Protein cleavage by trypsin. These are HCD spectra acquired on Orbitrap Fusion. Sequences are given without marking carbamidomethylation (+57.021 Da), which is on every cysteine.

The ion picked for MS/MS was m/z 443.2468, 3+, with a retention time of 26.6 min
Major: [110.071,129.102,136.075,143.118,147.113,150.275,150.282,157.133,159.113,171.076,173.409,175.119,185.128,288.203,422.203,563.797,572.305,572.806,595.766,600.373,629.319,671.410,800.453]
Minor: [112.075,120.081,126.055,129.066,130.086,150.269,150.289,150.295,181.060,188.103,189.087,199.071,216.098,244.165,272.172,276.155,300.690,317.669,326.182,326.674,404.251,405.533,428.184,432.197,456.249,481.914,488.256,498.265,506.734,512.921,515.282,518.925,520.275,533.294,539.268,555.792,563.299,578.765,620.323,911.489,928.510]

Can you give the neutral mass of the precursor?
Subtract 1.00728 from the m/z and multiply the result by 3: 1326.719 Da.

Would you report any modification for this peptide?
No, there is none to report.

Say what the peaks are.
m/z 147.113: y_1 +K
m/z 276.155: y_2 +E
m/z 404.251: y_3 +K
m/z 600.373: y_5 +PV
m/z 300.690: y_5(2+)
m/z 671.410: y_6 +A
m/z 800.453: y_7 +E
m/z 928.510: y_8 +Q
m/z 515.282: y_9(2+) +T
m/z 572.305: y_10(2+) +N
m/z 185.128: b_2 +AI
m/z 129.102: y_1-H2O
m/z 130.086: y_1-NH3
m/z 911.489: y_8-NH3
m/z 456.249: y_8-NH3(2+)
m/z 563.299: y_10-H2O(2+)
m/z 563.797: y_10-NH3(2+)
m/z 157.133: a_2
m/z 572.806: y_10(2+) 13C

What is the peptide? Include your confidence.
AINTQEAPVKEK
Certainty: confident, 99%

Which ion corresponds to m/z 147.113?
That's y_1 at m/z 147.113, in other words the last residue (K), charge 1+.

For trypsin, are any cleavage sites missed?
1 found, after K10.